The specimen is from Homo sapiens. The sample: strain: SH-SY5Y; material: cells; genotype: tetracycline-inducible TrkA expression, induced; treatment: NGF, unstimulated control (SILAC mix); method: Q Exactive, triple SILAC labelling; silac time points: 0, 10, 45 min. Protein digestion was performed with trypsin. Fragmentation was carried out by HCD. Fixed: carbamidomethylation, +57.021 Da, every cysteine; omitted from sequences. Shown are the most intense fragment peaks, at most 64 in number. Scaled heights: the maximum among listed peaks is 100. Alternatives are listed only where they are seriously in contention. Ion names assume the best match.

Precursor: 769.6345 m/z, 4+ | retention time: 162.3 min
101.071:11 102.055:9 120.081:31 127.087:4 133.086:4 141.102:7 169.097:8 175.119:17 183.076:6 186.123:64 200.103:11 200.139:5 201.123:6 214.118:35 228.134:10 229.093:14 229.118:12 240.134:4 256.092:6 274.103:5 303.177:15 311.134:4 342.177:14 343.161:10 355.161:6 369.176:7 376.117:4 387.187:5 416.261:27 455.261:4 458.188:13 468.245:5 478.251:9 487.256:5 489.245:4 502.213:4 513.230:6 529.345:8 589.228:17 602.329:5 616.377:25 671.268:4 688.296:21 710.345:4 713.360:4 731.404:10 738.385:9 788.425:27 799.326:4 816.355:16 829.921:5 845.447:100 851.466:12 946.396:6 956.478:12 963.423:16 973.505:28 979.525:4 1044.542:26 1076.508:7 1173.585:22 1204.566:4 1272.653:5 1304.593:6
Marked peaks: y1 +R at 175.119; y2 +Q at 303.177; y3 +L at 416.261; y4 +I at 529.345; y5 +S at 616.377; y6 +D at 731.404; y7 +G at 788.425; y8 +G at 845.447; y9 +Q at 973.505; y9^2 at 487.256; y10 +A at 1044.542; y11 +E at 1173.585; y12 +V at 1272.653; y16^2 at 829.921; b2 +NV at 214.118; b3 +E at 343.161; b4 +D at 458.188; b5 +M at 589.228; b6 +V at 688.296; b7 +Q at 816.355; b8 +F at 963.423; b9 +I at 1076.508; b11 +NN at 1304.593; y9-NH3 at 956.478; y9-H2O^2 at 478.251; b6-NH3 at 671.268; b7-NH3 at 799.326; b8-NH3 at 946.396; a2 at 186.123; internal AQ at 200.103; internal VQ-CO at 200.139; internal TV at 201.123; internal VQ at 228.134; internal NN at 229.093; internal VE at 229.118; internal DGT-H2O at 256.092; internal DGT at 274.103; internal INN at 342.177; internal EDM at 376.117; internal LDGT at 387.187; internal INNI at 455.261; internal FINN at 489.245; Imm-Q at 101.071; Imm-E at 102.055; Imm-F at 120.081
Rank 1: NVEDMVQFINNILDGTVEAQGGDSILQR
P(correct): 0.99
Molecular formula: C130H211N37O47S; Organism: Homo sapiens; Stretches of unproven order: N1-V2, L13-T16